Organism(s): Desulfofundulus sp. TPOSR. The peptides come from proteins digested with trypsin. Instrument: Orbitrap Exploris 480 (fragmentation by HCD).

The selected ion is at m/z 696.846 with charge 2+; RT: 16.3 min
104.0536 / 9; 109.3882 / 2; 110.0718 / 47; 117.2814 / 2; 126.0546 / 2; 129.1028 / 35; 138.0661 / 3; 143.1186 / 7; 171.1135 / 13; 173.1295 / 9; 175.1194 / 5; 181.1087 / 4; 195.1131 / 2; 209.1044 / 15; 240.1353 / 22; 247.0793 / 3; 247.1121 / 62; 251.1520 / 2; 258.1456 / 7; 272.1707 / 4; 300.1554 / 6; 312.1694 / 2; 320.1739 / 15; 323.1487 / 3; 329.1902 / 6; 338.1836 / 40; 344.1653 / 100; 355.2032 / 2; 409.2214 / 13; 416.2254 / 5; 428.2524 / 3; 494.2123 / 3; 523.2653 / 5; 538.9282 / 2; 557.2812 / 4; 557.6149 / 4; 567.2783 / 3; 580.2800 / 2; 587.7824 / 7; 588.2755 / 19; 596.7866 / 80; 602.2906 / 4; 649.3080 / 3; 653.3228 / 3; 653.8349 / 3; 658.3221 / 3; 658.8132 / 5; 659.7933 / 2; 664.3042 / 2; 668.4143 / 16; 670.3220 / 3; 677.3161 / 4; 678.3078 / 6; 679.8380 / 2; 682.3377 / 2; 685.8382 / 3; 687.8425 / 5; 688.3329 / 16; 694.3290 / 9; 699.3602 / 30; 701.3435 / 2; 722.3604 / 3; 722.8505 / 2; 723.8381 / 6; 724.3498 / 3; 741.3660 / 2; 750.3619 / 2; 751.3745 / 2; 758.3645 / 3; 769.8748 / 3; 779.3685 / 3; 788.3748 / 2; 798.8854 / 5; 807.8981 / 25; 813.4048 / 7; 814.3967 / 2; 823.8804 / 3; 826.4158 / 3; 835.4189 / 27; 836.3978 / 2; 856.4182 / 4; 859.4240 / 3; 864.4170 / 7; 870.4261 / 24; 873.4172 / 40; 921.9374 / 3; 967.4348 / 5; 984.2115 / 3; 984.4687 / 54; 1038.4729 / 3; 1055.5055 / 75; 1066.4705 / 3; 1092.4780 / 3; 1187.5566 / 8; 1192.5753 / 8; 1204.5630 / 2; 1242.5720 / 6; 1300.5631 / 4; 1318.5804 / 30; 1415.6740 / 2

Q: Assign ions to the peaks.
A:
* 175.1194 = y1+
* 272.1707 = y2+
* 416.2254 = y4+
* 699.3602 = y6+
* 813.4048 = y7+
* 870.4261 = y8+
* 984.4687 = y9+
* 1055.5055 = y10+
* 1192.5753 = y11+
* 596.7866 = y11++
* 653.3228 = y12++
* 338.1836 = b3+
* 409.2214 = b4+
* 523.2653 = b5+
* 580.2800 = b6+
* 694.3290 = b7+
* 312.1694 = y3-NH3+
* 682.3377 = y6-NH3+
* 967.4348 = y9-NH3+
* 1038.4729 = y10-NH3+
* 587.7824 = y11-H2O++
* 588.2755 = y11-NH3++
* 320.1739 = b3-H2O+
* 173.1295 = a2+
* 687.8425 = parent-H2O++
* 688.3329 = parent-NH3++
* 181.1087 = internal HA-CO
* 209.1044 = internal HA
* 251.1520 = internal LH
* 323.1487 = internal HAN
* 110.0718 = Imm-H

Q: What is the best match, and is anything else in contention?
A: SLHANGNPWSGPR
Confidence in the match: 99%

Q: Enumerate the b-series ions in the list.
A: b3, b4, b5, b6 and b7.